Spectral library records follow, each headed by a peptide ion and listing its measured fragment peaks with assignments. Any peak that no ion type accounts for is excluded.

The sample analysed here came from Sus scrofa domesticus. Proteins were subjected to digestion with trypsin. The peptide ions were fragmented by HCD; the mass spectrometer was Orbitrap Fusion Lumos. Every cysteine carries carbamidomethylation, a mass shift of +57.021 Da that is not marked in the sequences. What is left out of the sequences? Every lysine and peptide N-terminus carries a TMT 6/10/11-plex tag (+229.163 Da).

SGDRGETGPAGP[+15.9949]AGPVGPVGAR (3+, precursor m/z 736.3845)
155.0810 271 int. GP
157.0966 148 int. VG
158.0918 211 y1-NH3+
175.1184 516 y1+
230.1694 690 cleaved tag
242.1128 206 int. AGP[+15.9949]
254.1491 316 int. GPV
286.1503 230 y3-NH3+
303.1769 145 y3+
416.2112 169 b6++
482.2715 190 y5-NH3+
489.2506 374 b3+
495.2483 225 b8++
499.2980 371 y5+
539.2928 342 y6-NH3+
543.7720 202 b9++
556.3193 884 y6+
579.2908 343 b10++
607.8011 744 b11++
628.3245 140 b4-NH3+
655.3871 257 y7+
664.3253 278 b12++
685.3463 186 b5-NH3+
699.8436 263 b13++
728.3542 999 b14++
752.4403 595 y8+
776.8804 230 b15++
809.4620 830 y9+
814.3889 283 b6-NH3+
826.4156 291 b16++
854.9262 257 b17++
859.9487 220 y19++
860.4500 321 y19++ iso1
880.4991 367 y10+
972.4572 493 b8-NH3+
989.4861 221 b8+
993.5465 633 y11+
1050.5682 713 y12+
1121.6047 237 y13+
1214.5929 199 b11+
1218.6584 278 y14+
1275.6799 187 y15+
1376.7280 187 y16+
P(correct): 0.90

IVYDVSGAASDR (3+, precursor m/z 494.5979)
136.0756 190 Imm-Y
145.0607 50 int. SG
158.0922 87 y1-NH3+
175.1188 399 y1+
187.1075 70 int. VS
216.0977 77 y4-NH3++
230.1699 888 cleaved tag
273.1191 59 y2-NH3+
315.2592 196 a1+
343.2542 389 b1+
360.1510 77 y3-NH3+
377.1779 125 y3+
414.3277 49 a2+
442.3228 423 b2+
448.2147 232 y4+
519.2518 123 y5+
576.2729 250 y6+
605.3862 164 b3+
663.3047 334 y7+
720.4124 999 b4+
P(correct): 0.99